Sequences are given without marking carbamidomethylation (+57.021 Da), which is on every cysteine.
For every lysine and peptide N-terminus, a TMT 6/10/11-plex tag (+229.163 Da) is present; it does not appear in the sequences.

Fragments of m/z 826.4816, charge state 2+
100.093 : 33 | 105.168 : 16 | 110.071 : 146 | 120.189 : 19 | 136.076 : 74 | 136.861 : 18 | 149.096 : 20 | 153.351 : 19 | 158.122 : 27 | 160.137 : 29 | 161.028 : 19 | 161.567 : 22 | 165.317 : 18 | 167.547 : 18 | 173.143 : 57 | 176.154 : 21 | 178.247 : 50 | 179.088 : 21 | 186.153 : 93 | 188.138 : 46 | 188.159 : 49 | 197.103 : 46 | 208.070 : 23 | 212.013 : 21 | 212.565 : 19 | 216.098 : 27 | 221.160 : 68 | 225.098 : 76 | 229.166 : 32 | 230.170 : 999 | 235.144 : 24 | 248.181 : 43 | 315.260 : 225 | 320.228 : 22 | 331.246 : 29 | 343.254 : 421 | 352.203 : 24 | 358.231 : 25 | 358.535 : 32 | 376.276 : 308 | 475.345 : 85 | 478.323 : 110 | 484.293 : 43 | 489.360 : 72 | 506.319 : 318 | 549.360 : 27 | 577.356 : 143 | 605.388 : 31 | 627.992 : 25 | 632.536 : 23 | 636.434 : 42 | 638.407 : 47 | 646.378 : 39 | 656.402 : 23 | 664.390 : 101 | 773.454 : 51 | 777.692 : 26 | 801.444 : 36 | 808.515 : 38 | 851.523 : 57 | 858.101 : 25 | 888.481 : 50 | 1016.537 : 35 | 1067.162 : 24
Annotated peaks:
376.28	y1
489.36	y2
636.43	y3
851.52	y5
343.25	b1
506.32	b2
577.36	b3
664.39	b4
801.44	b5
888.48	b6
1016.54	b7
646.38	b4-H2O
315.26	a1
478.32	a2
549.36	a3
773.45	a5
197.10	int. SH-CO
216.10	int. SQ
225.10	int. SH
110.07	imm H
136.08	imm Y
230.17	whole tag
Shortlist:
1. LYASHSQFIK, almost certain
Precursor mass error: -0.8 ppm; Matched intensity: 72%; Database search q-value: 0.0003; Taxon: Homo sapiens; Measured neutral mass: 1650.949 Da

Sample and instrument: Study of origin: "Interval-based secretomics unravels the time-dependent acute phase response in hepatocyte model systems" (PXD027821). The sample under study is from Homo sapiens. Conditions of this sample: material: secretome (cell culture supernatant). The peptides result from digestion with trypsin. The peptides were measured on Q Exactive.